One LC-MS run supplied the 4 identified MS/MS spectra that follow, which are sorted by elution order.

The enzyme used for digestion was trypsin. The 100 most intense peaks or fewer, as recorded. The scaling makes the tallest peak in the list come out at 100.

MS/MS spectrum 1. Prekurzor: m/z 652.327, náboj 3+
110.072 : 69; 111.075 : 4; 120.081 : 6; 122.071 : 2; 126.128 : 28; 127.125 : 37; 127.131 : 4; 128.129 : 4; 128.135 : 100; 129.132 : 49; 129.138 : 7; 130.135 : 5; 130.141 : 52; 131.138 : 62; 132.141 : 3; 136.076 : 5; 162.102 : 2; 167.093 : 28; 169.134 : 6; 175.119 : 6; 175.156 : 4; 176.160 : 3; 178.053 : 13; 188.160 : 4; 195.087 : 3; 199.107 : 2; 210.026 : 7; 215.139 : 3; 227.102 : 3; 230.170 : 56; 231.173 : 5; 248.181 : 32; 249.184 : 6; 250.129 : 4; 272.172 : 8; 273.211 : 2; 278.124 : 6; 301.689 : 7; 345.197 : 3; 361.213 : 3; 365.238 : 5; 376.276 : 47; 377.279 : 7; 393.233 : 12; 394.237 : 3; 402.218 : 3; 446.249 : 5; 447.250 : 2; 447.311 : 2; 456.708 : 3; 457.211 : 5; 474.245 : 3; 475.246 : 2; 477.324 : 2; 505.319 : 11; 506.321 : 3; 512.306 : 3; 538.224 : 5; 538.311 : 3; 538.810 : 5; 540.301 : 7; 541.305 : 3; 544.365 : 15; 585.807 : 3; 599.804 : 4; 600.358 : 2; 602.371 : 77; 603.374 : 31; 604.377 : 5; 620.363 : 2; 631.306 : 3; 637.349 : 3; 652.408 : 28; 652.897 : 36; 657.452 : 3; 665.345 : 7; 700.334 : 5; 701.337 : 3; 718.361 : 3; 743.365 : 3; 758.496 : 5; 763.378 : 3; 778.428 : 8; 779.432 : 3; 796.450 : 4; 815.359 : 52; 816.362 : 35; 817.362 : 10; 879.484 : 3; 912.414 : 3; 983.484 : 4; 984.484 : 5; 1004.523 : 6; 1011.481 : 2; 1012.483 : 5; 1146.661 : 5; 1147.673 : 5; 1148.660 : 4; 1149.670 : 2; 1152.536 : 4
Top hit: [TMT6plex]-YFC[Carbamidomethyl]DPVM[Oxidation]GHPEK[TMT6plex] picked at isotope +1
Match probability: 99%
Elemental formula: C82[13C]8H134N18[15N]2O24S2
Calculated mass: 1952.9530 Da
Share of listed intensity explained: 74%
Explained peaks:
376.276,y_1
505.319,y_2
602.371,y_3
301.689,y_3²⁺
796.450,y_5
393.233,b_1
540.301,b_2
700.334,b_3
815.359,b_4
912.414,b_5
1011.481,b_6
361.213,y_4-H2O²⁺
879.484,y_6-CH4SO
365.238,a_1
512.306,a_2
983.484,a_6
167.093,internal GH-CO
195.087,internal GH
199.107,internal PE-CO
227.102,internal PE
110.072,immonium H
120.081,immonium F
136.076,immonium Y
230.170,tag ion
126.128,reporter
127.125,reporter
127.131,reporter
128.129,reporter
128.135,reporter
129.132,reporter
129.138,reporter
130.135,reporter
130.141,reporter
131.138,reporter
111.075,immonium H M+1
132.141,reporter M+1
231.173,tag ion M+1
377.279,y_1 M+1
394.237,b_1 M+1
506.321,y_2 M+1
541.305,b_2 M+1
603.374,y_3 M+1
604.377,y_3 M+2
701.337,b_3 M+1
816.362,b_4 M+1
817.362,b_4 M+2
984.484,a_6 M+1
1012.483,b_6 M+1

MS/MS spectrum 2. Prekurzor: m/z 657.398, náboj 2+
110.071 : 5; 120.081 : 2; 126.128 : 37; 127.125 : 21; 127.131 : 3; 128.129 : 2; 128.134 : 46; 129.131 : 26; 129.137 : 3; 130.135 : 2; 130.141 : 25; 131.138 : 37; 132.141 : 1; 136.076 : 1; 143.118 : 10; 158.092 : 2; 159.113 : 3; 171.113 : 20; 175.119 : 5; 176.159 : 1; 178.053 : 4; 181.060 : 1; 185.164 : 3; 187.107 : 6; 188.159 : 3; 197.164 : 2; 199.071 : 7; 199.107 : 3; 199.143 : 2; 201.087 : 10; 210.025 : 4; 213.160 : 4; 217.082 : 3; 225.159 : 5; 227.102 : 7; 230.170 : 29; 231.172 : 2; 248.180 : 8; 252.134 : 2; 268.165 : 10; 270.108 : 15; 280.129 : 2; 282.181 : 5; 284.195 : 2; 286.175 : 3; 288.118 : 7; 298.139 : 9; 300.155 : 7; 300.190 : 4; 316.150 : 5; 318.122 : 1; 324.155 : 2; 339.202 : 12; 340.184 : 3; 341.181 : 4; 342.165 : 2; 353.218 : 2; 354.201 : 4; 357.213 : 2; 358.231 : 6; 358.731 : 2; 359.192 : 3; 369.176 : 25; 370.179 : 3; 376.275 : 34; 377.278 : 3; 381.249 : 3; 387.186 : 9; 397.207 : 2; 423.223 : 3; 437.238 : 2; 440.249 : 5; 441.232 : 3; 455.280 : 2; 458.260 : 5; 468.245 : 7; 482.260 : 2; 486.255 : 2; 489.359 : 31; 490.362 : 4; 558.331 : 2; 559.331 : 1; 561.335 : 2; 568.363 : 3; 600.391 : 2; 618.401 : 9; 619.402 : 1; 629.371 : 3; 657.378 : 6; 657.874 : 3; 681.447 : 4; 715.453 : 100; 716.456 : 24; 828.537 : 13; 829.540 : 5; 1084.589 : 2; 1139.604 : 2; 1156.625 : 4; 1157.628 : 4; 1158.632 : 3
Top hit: VAESVIPEIK[TMT6plex]
Match probability: 99%
Elemental formula: C57[13C]4H105N12[15N]O18
Calculated mass: 1312.7805 Da
Share of listed intensity explained: 80%
Explained peaks:
376.275,y_1
489.359,y_2
618.401,y_3
715.453,y_4
828.537,y_5
171.113,b_2
300.155,b_3
387.186,b_4
486.255,b_5
600.391,y_3-H2O
369.176,b_4-H2O
468.245,b_5-H2O
143.118,a_2
359.192,a_4
458.260,a_5
159.113,internal SV-CO
185.164,internal VI-CO
187.107,internal SV
199.071,internal ES-H2O
199.107,internal PE-CO
201.087,internal AE
213.160,internal VI
217.082,internal ES
227.102,internal PE
270.108,internal AES-H2O
282.181,internal SVI-H2O
288.118,internal AES
298.139,internal ESV-H2O
300.190,internal SVI
316.150,internal ESV
340.184,internal IPE
230.170,tag ion
126.128,reporter
127.125,reporter
127.131,reporter
128.129,reporter
128.134,reporter
129.131,reporter
129.137,reporter
130.135,reporter
130.141,reporter
131.138,reporter
132.141,reporter M+1
231.172,tag ion M+1
370.179,b_4-H2O M+1
377.278,y_1 M+1
490.362,y_2 M+1
619.402,y_3 M+1
716.456,y_4 M+1
829.540,y_5 M+1

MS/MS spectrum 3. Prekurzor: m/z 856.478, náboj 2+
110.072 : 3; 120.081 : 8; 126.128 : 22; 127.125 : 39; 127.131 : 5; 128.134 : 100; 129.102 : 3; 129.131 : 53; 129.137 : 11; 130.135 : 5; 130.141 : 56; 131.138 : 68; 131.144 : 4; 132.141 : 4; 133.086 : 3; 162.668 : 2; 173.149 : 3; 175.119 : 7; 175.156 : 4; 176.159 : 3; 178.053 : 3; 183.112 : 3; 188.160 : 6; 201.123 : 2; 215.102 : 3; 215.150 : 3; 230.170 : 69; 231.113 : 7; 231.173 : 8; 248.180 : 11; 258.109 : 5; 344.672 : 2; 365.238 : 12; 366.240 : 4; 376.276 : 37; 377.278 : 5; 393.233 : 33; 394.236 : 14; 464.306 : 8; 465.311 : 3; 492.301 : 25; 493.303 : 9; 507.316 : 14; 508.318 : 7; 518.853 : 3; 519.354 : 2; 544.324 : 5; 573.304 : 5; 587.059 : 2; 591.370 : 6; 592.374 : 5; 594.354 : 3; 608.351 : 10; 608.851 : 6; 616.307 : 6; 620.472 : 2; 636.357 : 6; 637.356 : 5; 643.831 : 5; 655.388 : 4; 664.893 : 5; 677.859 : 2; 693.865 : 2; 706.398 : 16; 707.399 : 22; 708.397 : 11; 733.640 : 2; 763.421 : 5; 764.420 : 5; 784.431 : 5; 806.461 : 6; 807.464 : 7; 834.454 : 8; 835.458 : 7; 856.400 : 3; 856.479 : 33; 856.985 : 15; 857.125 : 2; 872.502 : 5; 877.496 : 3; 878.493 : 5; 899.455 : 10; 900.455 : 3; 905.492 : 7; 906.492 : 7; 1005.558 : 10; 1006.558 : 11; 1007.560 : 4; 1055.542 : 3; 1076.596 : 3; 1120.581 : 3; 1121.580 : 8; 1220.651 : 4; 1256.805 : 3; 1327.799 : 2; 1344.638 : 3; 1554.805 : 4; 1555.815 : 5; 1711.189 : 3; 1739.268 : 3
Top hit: [TMT6plex]-YVVDGAAVAEMK[TMT6plex] picked at isotope +1
Match probability: 99%
Elemental formula: C71[13C]8H129N15[15N]2O22S
Calculated mass: 1709.9428 Da
Share of listed intensity explained: 76%
Explained peaks:
376.276,y_1
507.316,y_2
636.357,y_3
707.399,y_4
806.461,y_5
877.496,y_6
1005.558,y_8
1120.581,y_9
393.233,b_1
492.301,b_2
591.370,b_3
706.398,b_4
763.421,b_5
834.454,b_6
905.492,b_7
365.238,a_1
464.306,a_2
215.102,internal VD
230.170,tag ion
126.128,reporter
127.125,reporter
127.131,reporter
128.134,reporter
129.131,reporter
129.137,reporter
130.135,reporter
130.141,reporter
131.138,reporter
131.144,reporter
132.141,reporter M+1
231.173,tag ion M+1
366.240,a_1 M+1
377.278,y_1 M+1
394.236,b_1 M+1
465.311,a_2 M+1
493.303,b_2 M+1
508.318,y_2 M+1
592.374,b_3 M+1
637.356,y_3 M+1
708.397,y_4 M+1
764.420,b_5 M+1
807.464,y_5 M+1
835.458,b_6 M+1
878.493,y_6 M+1
906.492,b_7 M+1
1006.558,y_8 M+1
1007.560,y_8 M+2
1121.580,y_9 M+1

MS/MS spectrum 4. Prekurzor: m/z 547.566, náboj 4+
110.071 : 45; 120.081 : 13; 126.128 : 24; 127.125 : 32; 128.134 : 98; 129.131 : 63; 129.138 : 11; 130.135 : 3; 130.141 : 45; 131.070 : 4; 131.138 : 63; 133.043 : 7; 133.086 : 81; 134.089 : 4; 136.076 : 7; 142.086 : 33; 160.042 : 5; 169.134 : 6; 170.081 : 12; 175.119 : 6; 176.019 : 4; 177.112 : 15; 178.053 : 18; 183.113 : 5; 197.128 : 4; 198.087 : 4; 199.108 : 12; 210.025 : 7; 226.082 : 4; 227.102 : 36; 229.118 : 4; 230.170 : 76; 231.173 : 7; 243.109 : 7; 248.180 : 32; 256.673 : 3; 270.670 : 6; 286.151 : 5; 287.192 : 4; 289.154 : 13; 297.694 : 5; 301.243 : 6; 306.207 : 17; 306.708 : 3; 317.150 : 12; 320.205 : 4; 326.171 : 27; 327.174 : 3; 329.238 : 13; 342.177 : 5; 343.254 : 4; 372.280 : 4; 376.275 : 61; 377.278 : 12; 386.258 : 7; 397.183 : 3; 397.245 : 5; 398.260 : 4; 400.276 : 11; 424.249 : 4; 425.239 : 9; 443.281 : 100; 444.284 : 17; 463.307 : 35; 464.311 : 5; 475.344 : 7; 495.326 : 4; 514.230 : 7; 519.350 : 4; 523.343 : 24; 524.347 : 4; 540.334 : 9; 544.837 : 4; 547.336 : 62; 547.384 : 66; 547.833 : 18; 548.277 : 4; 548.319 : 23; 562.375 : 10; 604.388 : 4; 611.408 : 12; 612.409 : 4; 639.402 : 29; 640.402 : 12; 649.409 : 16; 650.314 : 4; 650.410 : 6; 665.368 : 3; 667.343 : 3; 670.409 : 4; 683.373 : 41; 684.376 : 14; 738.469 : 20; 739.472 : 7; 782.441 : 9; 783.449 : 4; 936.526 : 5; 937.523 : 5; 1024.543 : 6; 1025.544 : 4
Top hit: [TMT6plex]-VNPVVPEVVNQVC[Carbamidomethyl]FK[TMT6plex] picked at isotope +1
Match probability: 99%
Elemental formula: C94[13C]8H166N22[15N]2O26S
Calculated mass: 2185.2335 Da
Share of listed intensity explained: 54%
Explained peaks:
376.275,y_1
523.343,y_2
683.373,y_3
782.441,y_4
1024.543,y_6
329.238,b_1
443.281,b_2
540.334,b_3
639.402,b_4
738.469,b_5
301.243,a_1
611.408,a_4
326.171,internal VPE
342.177,internal VNQ
425.239,internal VVPE
667.343,internal PEVVNQ
120.081,immonium F
133.043,immonium C(cam)
230.170,tag ion
126.128,reporter
127.125,reporter
128.134,reporter
129.131,reporter
129.138,reporter
130.135,reporter
130.141,reporter
131.138,reporter
231.173,tag ion M+1
327.174,internal VPE M+1
377.278,y_1 M+1
444.284,b_2 M+1
524.347,y_2 M+1
612.409,a_4 M+1
640.402,b_4 M+1
684.376,y_3 M+1
739.472,b_5 M+1
783.449,y_4 M+1
1025.544,y_6 M+1